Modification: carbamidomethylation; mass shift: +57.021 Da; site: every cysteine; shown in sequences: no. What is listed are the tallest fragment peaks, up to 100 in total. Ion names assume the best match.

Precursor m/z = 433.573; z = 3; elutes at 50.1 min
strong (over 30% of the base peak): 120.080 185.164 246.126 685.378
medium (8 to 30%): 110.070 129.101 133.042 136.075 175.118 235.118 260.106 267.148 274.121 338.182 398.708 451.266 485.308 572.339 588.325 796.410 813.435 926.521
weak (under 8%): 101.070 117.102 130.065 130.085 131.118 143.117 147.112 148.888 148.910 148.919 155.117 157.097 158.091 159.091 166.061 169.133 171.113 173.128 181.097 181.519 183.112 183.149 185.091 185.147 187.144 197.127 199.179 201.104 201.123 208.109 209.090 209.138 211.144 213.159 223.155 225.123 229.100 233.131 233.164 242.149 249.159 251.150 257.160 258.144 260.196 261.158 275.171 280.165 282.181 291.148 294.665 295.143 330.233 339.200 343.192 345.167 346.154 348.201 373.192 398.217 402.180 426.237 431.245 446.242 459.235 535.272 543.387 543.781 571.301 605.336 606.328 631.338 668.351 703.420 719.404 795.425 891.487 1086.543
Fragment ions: y(1) +R (175.118), y(2) +Y (338.182), y(3) +L (451.266), y(4) +H (588.325), y(4) 2+ (294.665), y(5) +P (685.378), y(5) 2+ (343.192), y(6) +Q (813.435), y(7) +L (926.521), y(8) +C (1086.543), y(8) 2+ (543.781), b(2) +LV (213.159), b(3) +C (373.192), y(1)-NH3 (158.091), y(4)-NH3 (571.301), y(5)-NH3 (668.351), y(6)-NH3 (796.410), y(6)-NH3 2+ (398.708), a(2) (185.164), int. HL-CO (223.155), int. PH (235.118), int. LQ (242.149), int. CL-CO (246.126), int. HL (251.150), int. VC (260.106), int. CL (274.121), int. LQP (339.200), int. PHL (348.201), int. CLQ (402.180), imm Q (101.070), imm H (110.070), imm C(cam) (133.042), imm Y (136.075)
Candidate sequences: {"LVCLQPHLYR": "secure, 99%"}
Chemical formula: C59H95N17O14S | Share of listed intensity explained: 59% | Bond coverage: 8 of 9 | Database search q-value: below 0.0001 | Measured neutral mass: 1297.697 Da | Order not fixed by the main ion series: L1-V2

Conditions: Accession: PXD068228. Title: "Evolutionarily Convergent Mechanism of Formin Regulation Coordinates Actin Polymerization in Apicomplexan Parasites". Origin (species): Toxoplasma gondii ME49. Recorded for this sample: strain: ME49; extract: in-gel tryptic digest. The peptides come from proteins digested with trypsin. Acquisition was done on Orbitrap Eclipse.